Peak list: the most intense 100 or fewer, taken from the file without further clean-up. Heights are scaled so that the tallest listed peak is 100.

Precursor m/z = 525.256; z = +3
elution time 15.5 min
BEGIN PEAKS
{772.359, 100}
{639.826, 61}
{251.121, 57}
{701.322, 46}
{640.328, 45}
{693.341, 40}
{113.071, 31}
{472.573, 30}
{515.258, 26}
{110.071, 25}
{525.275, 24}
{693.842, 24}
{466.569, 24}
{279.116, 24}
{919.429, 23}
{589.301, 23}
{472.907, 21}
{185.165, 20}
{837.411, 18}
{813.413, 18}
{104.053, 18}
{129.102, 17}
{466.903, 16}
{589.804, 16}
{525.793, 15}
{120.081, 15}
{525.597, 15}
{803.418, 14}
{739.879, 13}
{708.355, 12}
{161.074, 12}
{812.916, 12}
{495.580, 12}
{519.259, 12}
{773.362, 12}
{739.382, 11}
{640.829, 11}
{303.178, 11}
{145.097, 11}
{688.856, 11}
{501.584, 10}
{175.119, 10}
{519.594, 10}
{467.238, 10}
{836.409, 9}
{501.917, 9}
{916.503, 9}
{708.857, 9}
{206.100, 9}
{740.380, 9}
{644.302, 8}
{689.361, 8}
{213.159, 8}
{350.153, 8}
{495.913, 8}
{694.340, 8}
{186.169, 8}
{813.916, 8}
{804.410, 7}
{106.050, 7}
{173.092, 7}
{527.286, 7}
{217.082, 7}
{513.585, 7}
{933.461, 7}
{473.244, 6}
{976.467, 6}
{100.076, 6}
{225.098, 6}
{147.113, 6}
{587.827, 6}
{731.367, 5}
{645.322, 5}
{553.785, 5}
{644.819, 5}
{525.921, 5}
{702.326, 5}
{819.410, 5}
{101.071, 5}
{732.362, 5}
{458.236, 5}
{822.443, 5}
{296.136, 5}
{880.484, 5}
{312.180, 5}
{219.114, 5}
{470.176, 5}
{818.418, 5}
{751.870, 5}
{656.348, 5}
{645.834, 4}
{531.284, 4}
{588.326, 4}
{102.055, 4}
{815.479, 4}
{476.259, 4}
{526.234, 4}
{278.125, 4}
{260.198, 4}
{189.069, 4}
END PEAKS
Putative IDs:
* GMGGSMHIFSKEHR [90%]
Matched intensity: 15% | Bonds covered: 7 of 13 | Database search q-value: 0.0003 | Protein match: Pyruvate dehydrogenase E1 component subunit alpha (pdhA, F0REB7) | Position in protein: 97-110 | Species: Cellulophaga lytica | Neutral mass: 1572.746 Da | Order not shown by the fragments: G1-M2, G3-M6, S10-E12
Ions assigned: 102.055 immonium E | 104.053 immonium M | 110.071 immonium H | 120.081 immonium F | 161.074 a2 | 175.119 y1 | 189.069 b2 | 312.180 y2 | 527.286 y8²⁺ | 656.348 y5 | 693.341 y12²⁺ | 693.842 y12²⁺ M+1 | 694.340 y12²⁺ M+2 | 803.418 y6 | 916.503 y7
Likely also present: MFAGEGGPER/2 at m/z 525.74, with 279.116 b2 | 350.153 b3 | 458.236 y4 | 515.258 y5 | 644.302 y6 | 701.322 y7 | 772.359 y8 | 919.429 y9

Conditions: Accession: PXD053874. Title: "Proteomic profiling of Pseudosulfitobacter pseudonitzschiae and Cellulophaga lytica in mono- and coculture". Organisms in this study: Cellulophaga lytica and Pseudosulfitobacter pseudonitzschiae. Sample conditions: material: cells from agar colonies; medium: RMAR agar (1.2% agar). Proteolysis: trypsin. Fragmentation by HCD; spectra measured on Orbitrap Exploris 480.